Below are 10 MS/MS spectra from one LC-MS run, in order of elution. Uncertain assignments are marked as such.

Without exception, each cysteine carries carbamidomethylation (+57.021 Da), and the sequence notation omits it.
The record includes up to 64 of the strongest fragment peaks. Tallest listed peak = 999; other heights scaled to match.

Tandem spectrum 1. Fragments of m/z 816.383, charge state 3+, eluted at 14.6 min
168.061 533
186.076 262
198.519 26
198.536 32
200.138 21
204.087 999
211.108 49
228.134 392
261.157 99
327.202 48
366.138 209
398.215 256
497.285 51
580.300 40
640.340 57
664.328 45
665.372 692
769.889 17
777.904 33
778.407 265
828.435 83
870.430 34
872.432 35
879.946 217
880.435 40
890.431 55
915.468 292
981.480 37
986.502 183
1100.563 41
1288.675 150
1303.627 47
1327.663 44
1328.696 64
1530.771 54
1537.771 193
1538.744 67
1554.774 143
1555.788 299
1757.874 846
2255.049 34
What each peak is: y2 +NK at 261.157 | y3 +H at 398.215 | y4 +V at 497.285 | y6 +PA at 665.372 | y7 +Y at 828.435 | y8 +S at 915.468 | y9 +A at 986.502 | y12 +VQN at 1327.663 | b2 +VQ at 228.134 | b3 +V at 327.202 | b6 +QNA at 640.340 | b8 +SY at 890.431 | b2-NH3 at 211.108 | b8-H2O at 872.432 | a2 at 200.138 | HexNAc-H2O oxonium at 186.076 | HexNAc oxonium at 204.087 | HexHexNAc oxonium at 366.138 | Y0 2+ at 777.904 | Y1 at 1757.874
Suggested sequence: VQVQN(+892.32)ASYPAVHNK (confidence 0.90)
Calculated mass: 2446.1123 Da
Cleavages seen: 9 of 13

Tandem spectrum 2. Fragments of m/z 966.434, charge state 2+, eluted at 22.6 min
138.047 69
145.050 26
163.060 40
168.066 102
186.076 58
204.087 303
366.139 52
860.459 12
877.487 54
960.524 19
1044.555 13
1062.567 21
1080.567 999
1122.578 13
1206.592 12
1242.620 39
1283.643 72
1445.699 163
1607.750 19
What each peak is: no ion series assigned
Suggested sequence: unassigned

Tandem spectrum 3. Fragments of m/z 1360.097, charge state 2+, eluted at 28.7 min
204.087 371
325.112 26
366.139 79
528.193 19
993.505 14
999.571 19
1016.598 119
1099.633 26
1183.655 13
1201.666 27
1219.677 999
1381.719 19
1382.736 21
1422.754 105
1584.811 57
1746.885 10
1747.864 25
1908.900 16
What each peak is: no ion series assigned
Suggested sequence: no peptide assigned

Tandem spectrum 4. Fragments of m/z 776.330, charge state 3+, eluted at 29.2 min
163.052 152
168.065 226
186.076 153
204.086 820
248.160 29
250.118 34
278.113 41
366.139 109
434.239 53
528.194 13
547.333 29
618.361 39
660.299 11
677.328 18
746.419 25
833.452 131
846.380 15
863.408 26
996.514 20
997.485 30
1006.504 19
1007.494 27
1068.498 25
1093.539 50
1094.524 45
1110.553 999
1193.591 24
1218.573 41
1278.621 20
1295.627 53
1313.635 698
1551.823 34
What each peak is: y2 +TK at 248.160 | y3 +W at 434.239 | y5 +AL at 618.361 | y6 +Q at 746.419 | y7 +S at 833.452 | y8 +Y at 996.514 | b2 +NY at 278.113 | b6 at 677.328 | b7 +W at 863.408 | b6-NH3 at 660.299 | b7-NH3 at 846.380 | a2 at 250.118 | HexNAc-2H2O oxonium at 168.065 | HexNAc-H2O oxonium at 186.076 | HexNAc oxonium at 204.086 | HexHexNAc oxonium at 366.139 | Hex2HexNAc oxonium at 528.194 | Y0 at 1110.553 | Y1 at 1313.635
Suggested sequence: N(+1216.42)YSQALWTK (confidence 0.90)
Calculated mass: 2325.9734 Da
Cleavages seen: 6 of 8

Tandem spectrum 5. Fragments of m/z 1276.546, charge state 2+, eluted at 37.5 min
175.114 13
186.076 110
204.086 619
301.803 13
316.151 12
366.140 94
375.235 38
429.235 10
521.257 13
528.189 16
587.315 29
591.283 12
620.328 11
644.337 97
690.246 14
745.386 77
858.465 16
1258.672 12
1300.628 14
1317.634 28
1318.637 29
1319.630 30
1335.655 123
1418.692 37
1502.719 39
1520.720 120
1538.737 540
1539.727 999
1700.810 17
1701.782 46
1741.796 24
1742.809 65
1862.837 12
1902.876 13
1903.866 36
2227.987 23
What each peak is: y3 +SIR at 375.235 | y5 +PD at 587.315 | y6 +G at 644.337 | y7 +T at 745.386 | y8 +L at 858.465 | b5 at 591.283 | HexNAc-H2O oxonium at 186.076 | HexNAc oxonium at 204.086 | HexHexNAc oxonium at 366.140 | Hex2HexNAc oxonium at 528.189 | Y0 at 1335.655 | Y1 at 1538.737 | Y3 at 1903.866 | Y5 at 2227.987 | int DSI at 316.151
Suggested sequence: EFSN(+1216.42)LTGPDSIR (confidence 0.90)
Calculated mass: 2551.0695 Da
Cleavages seen: 5 of 11

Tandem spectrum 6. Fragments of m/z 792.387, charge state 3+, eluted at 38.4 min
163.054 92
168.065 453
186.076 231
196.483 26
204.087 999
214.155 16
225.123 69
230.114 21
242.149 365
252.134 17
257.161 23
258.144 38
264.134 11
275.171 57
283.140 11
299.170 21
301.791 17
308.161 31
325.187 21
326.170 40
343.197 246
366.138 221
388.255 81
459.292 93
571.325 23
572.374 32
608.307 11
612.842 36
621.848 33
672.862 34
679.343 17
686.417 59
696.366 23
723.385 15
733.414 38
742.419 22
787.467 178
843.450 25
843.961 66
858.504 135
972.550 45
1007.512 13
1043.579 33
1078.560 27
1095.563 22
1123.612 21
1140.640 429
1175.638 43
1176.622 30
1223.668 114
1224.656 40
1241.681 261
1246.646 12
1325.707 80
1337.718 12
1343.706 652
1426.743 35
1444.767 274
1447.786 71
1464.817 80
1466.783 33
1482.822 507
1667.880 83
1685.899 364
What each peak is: y2 +QK at 275.171 | y3 +L at 388.255 | y4 +A at 459.292 | y5 +L at 572.374 | y6 +N at 686.417 | y7 +T at 787.467 | y8 +A at 858.504 | y9 +N at 972.550 | y10 +A at 1043.579 | y11 +P at 1140.640 | y12 +T at 1241.681 | b2 +LQ at 242.149 | b3 +T at 343.197 | b7 at 696.366 | y2-H2O at 257.161 | y2-NH3 at 258.144 | y11-NH3 at 1123.612 | y12-H2O at 1223.668 | y12-NH3 at 1224.656 | b2-NH3 at 225.123 | b3-H2O at 325.187 | b3-NH3 at 326.170 | b6-NH3 at 608.307 | b7-NH3 at 679.343 | b10-NH3 at 1007.512 | b11-NH3 at 1078.560 | a2 at 214.155 | HexNAc-2H2O oxonium at 168.065 | HexNAc-H2O oxonium at 186.076 | HexNAc oxonium at 204.087 | HexHexNAc oxonium at 366.138 | Y1 2+ at 843.450 | Y0 at 1482.822 | Y1 at 1685.899 | int QT at 230.114 | int PAN at 283.140 | int NLA at 299.170
Suggested sequence: LQTPAN(+892.32)ATNLALQK (confidence 0.90)
Calculated mass: 2374.1374 Da
Cleavages seen: 11 of 13

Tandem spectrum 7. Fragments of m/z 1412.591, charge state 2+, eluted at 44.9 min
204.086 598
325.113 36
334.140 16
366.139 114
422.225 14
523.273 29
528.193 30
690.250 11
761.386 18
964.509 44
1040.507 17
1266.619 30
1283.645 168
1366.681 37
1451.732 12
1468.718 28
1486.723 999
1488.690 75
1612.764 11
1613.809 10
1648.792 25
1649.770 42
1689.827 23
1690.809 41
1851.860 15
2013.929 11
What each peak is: y4 at 422.225 | y5 +T at 523.273 | b3 +AFD at 334.140 | b7 at 761.386 | HexNAc oxonium at 204.086 | HexHexNAc oxonium at 366.139 | Hex2HexNAc oxonium at 528.193 | Y0 at 1283.645 | Y1 at 1486.723 | Y2 at 1689.827 | Y3 at 1851.860 | Y4 at 2013.929
Suggested sequence: AFDISN(+1540.53)LTSSTK (confidence 0.90)
Calculated mass: 2823.1690 Da
Cleavages seen: 3 of 11

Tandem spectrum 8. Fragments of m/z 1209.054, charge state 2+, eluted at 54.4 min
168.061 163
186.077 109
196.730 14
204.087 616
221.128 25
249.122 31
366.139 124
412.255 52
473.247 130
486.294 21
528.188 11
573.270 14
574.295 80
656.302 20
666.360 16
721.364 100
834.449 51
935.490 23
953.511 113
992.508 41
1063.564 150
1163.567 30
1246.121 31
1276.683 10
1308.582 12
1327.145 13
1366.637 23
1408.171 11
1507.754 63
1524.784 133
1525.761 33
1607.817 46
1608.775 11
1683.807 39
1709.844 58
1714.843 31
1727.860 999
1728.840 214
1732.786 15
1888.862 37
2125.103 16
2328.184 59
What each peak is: y4 at 473.247 | y5 +T at 574.295 | y6 +F at 721.364 | y7 +I at 834.449 | y8 +T at 935.490 | y9 +G at 992.508 | y11 +GN at 1163.567 | y12 +L at 1276.683 | b2 +TF at 249.122 | b6-NH3 at 573.270 | a2 at 221.128 | HexNAc-H2O oxonium at 186.077 | HexNAc oxonium at 204.087 | HexHexNAc oxonium at 366.139 | Hex2HexNAc oxonium at 528.188 | Y0 at 1524.784 | Y1 at 1727.860
Suggested sequence: TFLGN(+892.32)GTIFTPNSR (confidence 0.90)
Calculated mass: 2416.0905 Da
Cleavages seen: 8 of 13

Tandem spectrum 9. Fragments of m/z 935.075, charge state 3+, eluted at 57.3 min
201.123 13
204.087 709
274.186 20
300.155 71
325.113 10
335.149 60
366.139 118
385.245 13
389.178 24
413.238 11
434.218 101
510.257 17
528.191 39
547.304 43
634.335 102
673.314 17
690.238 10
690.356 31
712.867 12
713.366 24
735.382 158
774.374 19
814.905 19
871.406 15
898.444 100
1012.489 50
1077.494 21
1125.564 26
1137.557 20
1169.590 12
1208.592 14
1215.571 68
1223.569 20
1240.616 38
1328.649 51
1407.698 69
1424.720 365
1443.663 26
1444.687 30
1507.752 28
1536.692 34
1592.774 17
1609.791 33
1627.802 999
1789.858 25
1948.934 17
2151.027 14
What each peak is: y2 +CR at 335.149 | y3 +V at 434.218 | y4 +I at 547.304 | y5 +S at 634.335 | y6 +T at 735.382 | y7 +Y at 898.444 | y8 +N at 1012.489 | y9 +L at 1125.564 | b3 +AID at 300.155 | b4 +L at 413.238 | y10-NH3 at 1223.569 | b5-NH3 at 510.257 | b6-NH3 at 673.314 | b7-NH3 at 774.374 | a4 at 385.245 | HexNAc oxonium at 204.087 | HexHexNAc oxonium at 366.139 | Hex2HexNAc oxonium at 528.191 | Y0 2+ at 712.867 | Y0 at 1424.720 | Y1 at 1627.802 | int SI at 201.123
Suggested sequence: AIDLN(+1378.48)YTSIVCR (confidence 0.90)
Calculated mass: 2802.1886 Da
Cleavages seen: 8 of 11

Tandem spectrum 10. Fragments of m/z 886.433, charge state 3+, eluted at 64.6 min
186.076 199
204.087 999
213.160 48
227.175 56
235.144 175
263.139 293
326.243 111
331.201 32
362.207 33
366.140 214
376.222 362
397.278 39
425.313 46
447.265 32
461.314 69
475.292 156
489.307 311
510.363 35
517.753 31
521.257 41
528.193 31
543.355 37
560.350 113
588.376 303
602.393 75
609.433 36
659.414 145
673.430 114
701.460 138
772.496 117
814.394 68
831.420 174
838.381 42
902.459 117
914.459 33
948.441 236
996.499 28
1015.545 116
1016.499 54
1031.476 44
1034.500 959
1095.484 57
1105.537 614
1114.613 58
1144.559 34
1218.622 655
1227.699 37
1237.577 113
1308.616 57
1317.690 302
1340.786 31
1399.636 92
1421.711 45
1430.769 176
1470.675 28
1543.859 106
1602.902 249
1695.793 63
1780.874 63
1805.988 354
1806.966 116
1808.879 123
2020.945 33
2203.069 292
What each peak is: y5 at 521.257 | y8 +PVN at 831.420 | y9 +A at 902.459 | y10 +L at 1015.545 | y11 +V at 1114.613 | y12 +L at 1227.699 | y13 +I at 1340.786 | b2 +YV at 263.139 | b3 +I at 376.222 | b4 +L at 489.307 | b5 +V at 588.376 | b6 +L at 701.460 | b7 +A at 772.496 | y8-NH3 at 814.394 | a2 at 235.144 | a4 at 461.314 | HexNAc-H2O oxonium at 186.076 | HexNAc oxonium at 204.087 | HexHexNAc oxonium at 366.140 | Hex2HexNAc oxonium at 528.193 | Y0 at 1602.902 | Y1 at 1805.988 | int VI at 213.160 | int IL at 227.175 | int VIL at 326.243 | int VILV at 425.313
Suggested sequence: YVILVLAPVN(+1054.37)GTSEK (confidence 0.90)
Calculated mass: 2656.2729 Da
Cleavages seen: 7 of 14

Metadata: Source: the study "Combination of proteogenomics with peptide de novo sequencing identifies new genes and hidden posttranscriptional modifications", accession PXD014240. The sample was prepared from Sordaria macrospora. Recorded for this sample: strain: R19027 (wild type); genotype: wild type; genome: PRJNA391581; material: mycelium; time: 7 days; medium: BMM liquid medium; method: trypsin digestion, pH 8. Digestion was done with trypsin.